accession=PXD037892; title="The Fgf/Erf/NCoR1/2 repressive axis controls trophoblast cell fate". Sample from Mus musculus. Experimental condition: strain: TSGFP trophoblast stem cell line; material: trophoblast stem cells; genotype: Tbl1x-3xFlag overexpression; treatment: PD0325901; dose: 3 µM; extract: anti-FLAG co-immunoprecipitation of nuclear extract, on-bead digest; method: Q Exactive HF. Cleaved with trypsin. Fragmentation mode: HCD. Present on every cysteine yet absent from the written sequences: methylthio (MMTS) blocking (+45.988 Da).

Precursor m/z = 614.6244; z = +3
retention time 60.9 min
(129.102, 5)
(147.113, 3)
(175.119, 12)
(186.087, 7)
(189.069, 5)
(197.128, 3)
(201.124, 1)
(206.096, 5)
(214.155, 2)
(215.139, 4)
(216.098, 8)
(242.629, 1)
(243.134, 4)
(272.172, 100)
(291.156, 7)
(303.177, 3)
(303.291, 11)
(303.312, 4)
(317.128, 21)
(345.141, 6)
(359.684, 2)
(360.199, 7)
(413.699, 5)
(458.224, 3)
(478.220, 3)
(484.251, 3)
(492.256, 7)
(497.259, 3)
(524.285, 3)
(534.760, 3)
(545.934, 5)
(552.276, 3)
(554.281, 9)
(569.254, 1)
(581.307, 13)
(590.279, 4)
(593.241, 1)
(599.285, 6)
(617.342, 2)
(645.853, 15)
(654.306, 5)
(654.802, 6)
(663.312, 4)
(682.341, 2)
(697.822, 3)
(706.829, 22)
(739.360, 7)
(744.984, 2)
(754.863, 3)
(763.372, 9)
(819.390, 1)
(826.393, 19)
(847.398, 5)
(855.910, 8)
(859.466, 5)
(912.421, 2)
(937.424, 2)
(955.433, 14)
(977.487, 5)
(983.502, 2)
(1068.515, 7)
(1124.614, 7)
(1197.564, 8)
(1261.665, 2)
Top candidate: MGQLSQELESGQGHGQR (near certain)
Modified residues: none
Chemical formula: C73H120N26O28S
Theoretical neutral mass: 1840.8486 Da
Precursor mass error: +1.5 ppm
Matched intensity: 52%
Protein match: Histone-lysine N-methyltransferase 2B (Kmt2b, O08550)
Precursor neutral mass: 1840.851 Da
Order not fixed by the main ion series: none
Annotation: {"y1": 175.119, "internal GQ": 186.087, "b2": 189.069, "internal LS": 201.124, "internal EL-CO": 215.139, "internal SQ": 216.098, "internal EL": 243.134, "y2": 303.177, "b3": 317.128, "internal SQE": 345.141, "y3": 360.199, "y8^2+": 413.699, "internal LSQE": 458.224, "y9^2+": 478.220, "y4": 497.259, "y10^2+": 534.760, "y5": 554.281, "y11-H2O^2+": 590.279, "y11^2+": 599.285, "y12-H2O^2+": 654.306, "y12-NH3^2+": 654.802, "y12^2+": 663.312, "y6": 682.341, "y13-H2O^2+": 697.822, "y13^2+": 706.829, "y7": 739.360, "y14-NH3^2+": 754.863, "y14^2+": 763.372, "y8": 826.393, "y16-NH3^2+": 847.398, "y16^2+": 855.910, "y9-H2O": 937.424, "y9": 955.433, "y10": 1068.515, "y11": 1197.564}